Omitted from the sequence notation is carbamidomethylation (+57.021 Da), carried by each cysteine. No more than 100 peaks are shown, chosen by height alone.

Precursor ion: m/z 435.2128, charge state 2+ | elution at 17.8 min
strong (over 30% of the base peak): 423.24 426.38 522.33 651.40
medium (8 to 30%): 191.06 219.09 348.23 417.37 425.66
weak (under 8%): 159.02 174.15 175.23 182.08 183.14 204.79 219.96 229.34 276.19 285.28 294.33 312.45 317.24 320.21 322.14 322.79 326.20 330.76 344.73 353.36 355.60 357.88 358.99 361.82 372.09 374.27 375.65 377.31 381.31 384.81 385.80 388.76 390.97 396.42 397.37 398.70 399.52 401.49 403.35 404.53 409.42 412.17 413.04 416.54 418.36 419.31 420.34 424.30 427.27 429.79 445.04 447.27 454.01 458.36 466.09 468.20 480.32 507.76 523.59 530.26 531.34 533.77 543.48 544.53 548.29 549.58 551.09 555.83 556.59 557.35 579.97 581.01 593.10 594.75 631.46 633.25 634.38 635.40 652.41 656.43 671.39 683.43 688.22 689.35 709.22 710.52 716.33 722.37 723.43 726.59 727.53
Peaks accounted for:
- 651.40: y5
- 423.24: y3
- 522.33: y4
- 426.38: precursor-H2O²⁺
- 219.09: b2
- 191.06: a2
- 348.23: b3
- 722.37: y6
- 652.41: y5 iso1
- 419.31: a4
- 447.27: b4
- 322.14: y2
- 326.20: y5²⁺
- 424.30: y3 iso1
- 633.25: y5-H2O
- 723.43: y6 iso1
- 634.38: y5-H2O iso1
Plausible peptides:
1. FAEVTM(+15.99)R | 99%
PTMs: oxidation on M6 | Molecular formula: C37H60N10O12S | Precursor mass error: -0.3 ppm | Explained intensity: 63% | Cleavages seen: 5 of 6 | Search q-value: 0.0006 | Observed mass: 868.411 Da

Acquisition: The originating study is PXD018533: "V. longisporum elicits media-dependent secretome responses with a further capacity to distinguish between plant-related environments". In terms of species, the sample is from Verticillium longisporum. The sample: strain: Vl43; material: culture supernatant (exoproteome); medium: simulated xylem medium; time: 4 days in test medium after 4 days pre-culture. Digestion enzyme: trypsin. The instrument in this experiment was LTQ Orbitrap Velos; ions were fragmented by CID. Fragments were measured at unit resolution, so match them within 0.5 m/z.